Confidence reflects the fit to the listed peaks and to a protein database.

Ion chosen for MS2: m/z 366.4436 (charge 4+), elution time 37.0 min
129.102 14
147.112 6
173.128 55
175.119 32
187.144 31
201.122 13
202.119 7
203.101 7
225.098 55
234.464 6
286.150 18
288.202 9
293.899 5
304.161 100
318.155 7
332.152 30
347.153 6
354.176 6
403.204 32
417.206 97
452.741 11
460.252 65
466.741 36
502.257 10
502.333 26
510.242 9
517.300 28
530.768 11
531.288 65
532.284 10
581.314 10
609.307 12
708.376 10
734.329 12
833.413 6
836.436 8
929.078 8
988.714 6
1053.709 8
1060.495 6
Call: SHPFGHAVVAGVER - 0.99
Modified residues: none
Elemental formula: C65H99N21O18
Theoretical neutral mass: 1461.7477 Da
Precursor mass error: -1.6 ppm
Share of listed intensity explained: 62%
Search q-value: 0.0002
Peak assignments:
y1 175.119
y2 304.161
y3^2 202.119
y4 460.252
y5 531.288
b2 225.098
b6^2 332.152
b7 734.329
b8 833.413
b8^2 417.206
b9^2 466.741
b10^2 502.257
b11^2 530.768
y2-H2O 286.150
internal PFGHA 510.242

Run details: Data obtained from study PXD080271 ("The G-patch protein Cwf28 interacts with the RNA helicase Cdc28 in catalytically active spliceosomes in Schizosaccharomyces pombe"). Source organism: Schizosaccharomyces pombe. Proteins were subjected to digestion with trypsin. The spectra come from LTQ Orbitrap Elite, and fragmentation was by HCD.